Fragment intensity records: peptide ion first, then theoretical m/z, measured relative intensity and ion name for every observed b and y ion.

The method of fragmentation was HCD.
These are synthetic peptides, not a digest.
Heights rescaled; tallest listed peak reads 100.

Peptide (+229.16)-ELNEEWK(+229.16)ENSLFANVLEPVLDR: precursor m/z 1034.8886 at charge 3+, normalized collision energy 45
175.12 100 y_1
290.15 9 y_2
359.21 70 b_1
403.23 9 y_3
472.30 23 b_2
502.30 3 y_4
586.34 30 b_3
599.35 82 y_5
694.38 12 b_7++
715.38 33 b_4
728.39 7 y_6
758.91 9 b_8++
815.93 14 b_9++
841.48 8 y_7
844.42 52 b_5
859.44 20 b_10++
915.99 6 b_11++
940.55 7 y_8
989.52 10 b_12++
1025.04 4 b_13++
1030.50 14 b_6
1054.59 5 y_9
1082.06 7 b_14++
1125.63 11 y_10
1272.69 13 y_11
1385.78 3 y_12

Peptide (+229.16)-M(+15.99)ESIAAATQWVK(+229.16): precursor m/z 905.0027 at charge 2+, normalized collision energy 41
376.28 100 y_1
377.21 7 b_1
475.34 44 y_2
506.25 5 b_2
593.28 11 b_3
661.42 33 y_3
706.36 6 b_4
777.40 10 b_5
789.48 14 y_4
848.44 6 b_6
890.53 15 y_5
919.48 3 b_7
961.57 9 y_6
1032.60 10 y_7
1103.64 10 y_8
1216.73 3 y_9
1303.76 2 y_10
1432.80 2 y_11

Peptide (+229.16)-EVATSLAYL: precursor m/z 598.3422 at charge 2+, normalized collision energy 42
132.10 6 y_1
295.17 20 y_2
359.21 24 b_1
458.28 33 b_2
529.32 35 b_3
630.37 40 b_4
717.40 100 b_5
830.48 31 b_6
901.52 18 b_7

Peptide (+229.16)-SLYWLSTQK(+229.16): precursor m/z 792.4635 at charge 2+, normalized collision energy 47
317.20 100 b_1
376.28 23 y_1
430.29 74 b_2
504.33 11 y_2
593.35 60 b_3
605.38 8 y_3
692.41 13 y_4
779.43 15 b_4
805.50 5 y_5
892.51 3 b_5
979.55 2 b_6
991.58 1 y_6

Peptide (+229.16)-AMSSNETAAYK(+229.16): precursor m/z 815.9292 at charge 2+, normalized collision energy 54
301.21 100 b_1
376.28 13 y_1
432.25 31 b_2
519.28 19 b_3
539.34 4 y_2
606.31 9 b_4
610.38 2 y_3
720.35 10 b_5
849.40 5 b_6
950.45 2 b_7

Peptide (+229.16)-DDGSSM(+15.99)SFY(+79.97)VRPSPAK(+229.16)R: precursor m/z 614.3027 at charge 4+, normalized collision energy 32
175.12 46 y_1
345.20 21 b_1
347.56 15 y_7+++
350.74 18 y_4++
380.58 45 y_8+++
442.78 56 y_6++
460.22 46 b_2
461.59 6 y_9+++
510.61 30 y_10+++
517.25 24 b_3
520.83 7 y_7++
539.62 49 y_11+++
570.36 30 y_8++
588.63 38 y_12+++
604.28 64 b_4
617.64 34 y_13+++
665.66 34 y_15+++
691.31 61 b_5
691.88 71 y_9++
704.00 10 y_16+++
760.70 46 b_16+++
765.41 56 y_10++
808.93 100 y_11++
838.35 18 b_6

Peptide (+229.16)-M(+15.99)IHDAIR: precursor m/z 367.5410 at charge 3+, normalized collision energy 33
175.12 43 y_1
288.20 10 y_2
306.17 30 y_5++
314.18 4 b_3++
359.24 59 y_3
362.71 4 y_6++
371.69 13 b_4++
377.21 26 b_1
407.21 3 b_5++
474.27 100 y_4
490.29 14 b_2
611.33 12 y_5